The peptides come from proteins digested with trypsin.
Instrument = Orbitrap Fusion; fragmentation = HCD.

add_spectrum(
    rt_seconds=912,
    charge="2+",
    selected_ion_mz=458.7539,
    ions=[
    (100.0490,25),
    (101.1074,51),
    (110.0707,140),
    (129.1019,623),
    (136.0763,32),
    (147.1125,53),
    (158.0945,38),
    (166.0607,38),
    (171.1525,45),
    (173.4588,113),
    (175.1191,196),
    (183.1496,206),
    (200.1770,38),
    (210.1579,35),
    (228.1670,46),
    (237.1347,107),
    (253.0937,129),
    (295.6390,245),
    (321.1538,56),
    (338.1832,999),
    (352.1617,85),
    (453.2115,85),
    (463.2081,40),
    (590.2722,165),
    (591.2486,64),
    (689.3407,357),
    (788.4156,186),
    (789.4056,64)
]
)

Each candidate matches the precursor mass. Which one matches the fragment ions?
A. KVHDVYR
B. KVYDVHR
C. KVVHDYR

Answer: C
Totals of matched b and y ions: 5 for A, 4 for B and 7 for C.

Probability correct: 99%
What each peak is:
175.1191,y1
338.1832,y2
453.2115,y3
590.2722,y4
295.6390,y4++
689.3407,y5
788.4156,y6
158.0945,y1-NH3
321.1538,y2-NH3
210.1579,b2-H2O
101.1074,a1
200.1770,a2
237.1347,internal-VH
253.0937,internal-HD
352.1617,internal-VHD
110.0707,imm H
136.0763,imm Y